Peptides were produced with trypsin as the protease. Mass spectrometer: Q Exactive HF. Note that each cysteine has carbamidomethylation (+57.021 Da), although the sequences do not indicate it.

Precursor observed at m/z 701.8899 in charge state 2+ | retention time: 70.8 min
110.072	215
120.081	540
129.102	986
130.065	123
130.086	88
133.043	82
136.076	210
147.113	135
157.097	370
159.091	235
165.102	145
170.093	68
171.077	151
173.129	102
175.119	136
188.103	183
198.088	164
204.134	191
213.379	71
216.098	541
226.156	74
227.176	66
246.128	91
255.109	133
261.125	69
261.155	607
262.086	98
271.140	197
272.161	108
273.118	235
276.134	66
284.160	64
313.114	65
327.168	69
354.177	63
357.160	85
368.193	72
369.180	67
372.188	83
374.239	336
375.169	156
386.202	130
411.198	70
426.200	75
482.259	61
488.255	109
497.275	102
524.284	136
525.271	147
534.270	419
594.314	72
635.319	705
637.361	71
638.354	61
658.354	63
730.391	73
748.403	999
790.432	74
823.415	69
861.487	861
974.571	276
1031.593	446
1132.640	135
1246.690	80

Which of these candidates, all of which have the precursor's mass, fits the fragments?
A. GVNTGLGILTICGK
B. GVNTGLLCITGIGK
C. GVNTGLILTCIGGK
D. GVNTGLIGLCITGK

C (GVNTGLILTCIGGK). Looking at matched b and y ions, we get 10 for A, 12 for B, 15 for C and 11 for D.

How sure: confident, 99%
Identified fragments:
  129.10 a2
  130.09 y1-NH3
  133.04 imm(C(cam))
  147.11 y1
  157.10 b2
  188.10 internal NT-CO
  198.09 internal NT-H2O
  204.13 y2
  216.10 internal NT
  227.18 internal LI
  255.11 internal NTG-H2O
  261.16 y3
  262.09 internal TC
  271.14 b3
  272.16 internal TGL
  273.12 internal NTG
  354.18 b4-H2O
  357.16 internal LTC-H2O
  372.19 b4
  374.24 y4
  375.17 internal LTC
  386.20 internal NTGL
  411.20 b5-H2O
  488.26 internal ILTC
  524.28 b6-H2O
  525.27 b6-NH3
  534.27 y5
  635.32 y6
  637.36 b7-H2O
  638.35 b7-NH3
  730.39 y7-H2O
  748.40 y7
  861.49 y8
  974.57 y9
  1031.59 y10
  1132.64 y11
  1246.69 y12